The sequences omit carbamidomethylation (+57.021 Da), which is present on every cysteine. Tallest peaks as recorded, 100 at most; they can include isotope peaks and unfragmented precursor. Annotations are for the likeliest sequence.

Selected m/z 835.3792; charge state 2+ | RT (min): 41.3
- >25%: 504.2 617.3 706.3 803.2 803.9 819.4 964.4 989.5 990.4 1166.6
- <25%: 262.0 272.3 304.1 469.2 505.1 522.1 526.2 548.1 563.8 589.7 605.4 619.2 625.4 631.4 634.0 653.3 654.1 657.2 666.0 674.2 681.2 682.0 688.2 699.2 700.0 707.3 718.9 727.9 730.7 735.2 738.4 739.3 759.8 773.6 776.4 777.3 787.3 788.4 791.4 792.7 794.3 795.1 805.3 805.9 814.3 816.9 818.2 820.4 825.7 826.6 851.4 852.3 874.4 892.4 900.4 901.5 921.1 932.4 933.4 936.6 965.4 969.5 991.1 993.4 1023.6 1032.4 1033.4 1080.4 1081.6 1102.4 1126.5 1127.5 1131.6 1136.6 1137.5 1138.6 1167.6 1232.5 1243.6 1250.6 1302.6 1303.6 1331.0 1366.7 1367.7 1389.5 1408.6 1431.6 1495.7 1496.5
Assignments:
- y2, 304.1
- y4, 504.2
- y5, 619.2
- y6, 706.3
- y7, 819.4
- y8, 932.4
- y9, 989.5
- y10, 1126.5
- y10++, 563.8
- y12++, 666.0
- b6, 681.2
- b8, 851.4
- b9, 964.4
- b11, 1166.6
- b13, 1366.7
- b14, 1495.7
- y6-H2O, 688.2
- b5-H2O, 526.2
- b10-H2O, 1033.4
- a6, 653.3
- parent-H2O++, 826.6
- y4 isotope, 505.1
- b6 isotope, 682.0
- y6 isotope, 707.3
- y7 isotope, 820.4
- y8 isotope, 933.4
- b9 isotope, 965.4
- y9 isotope, 990.4
- y10 isotope, 1127.5
- b11 isotope, 1167.6
- b13 isotope, 1367.7
Possible identities: {"(-17.03)-QVEGM(+15.99)HGLISDAEER": 0.99}
Mods: cyclisation to pyroglutamate on the N-terminus and oxidation on M5
Calculated monoisotopic mass: 1668.7413 Da
Error: +1.5 ppm
Intensity explained: 47%
Backbone bonds with an ion: 10 of 14
Taxon: Mus musculus
Neutral mass: 1668.744 Da
Order not fixed by the main ion series: Q1-E3, G4-M5, A12-E13

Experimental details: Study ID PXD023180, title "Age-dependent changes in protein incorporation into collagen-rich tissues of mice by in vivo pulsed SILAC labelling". The sample comes from Mus musculus. Bone/cartilage: DTT/IAA, 4 M GuHCl, trypsin; plasma and cryomilled skin: urea/SDS extraction, methanol/chloroform precipitation, trypsin; C18 SPE. Nano-LC (50 cm EASY-Spray, 60 min gradient) on Orbitrap Fusion Lumos or Q Exactive HF. Recorded for this sample: treatment: pulsed SILAC heavy lysine diet. Peptides were generated by digestion with trypsin. Note that fragmentation was by CID. Fragment masses are of low resolution, good to about 0.5 m/z.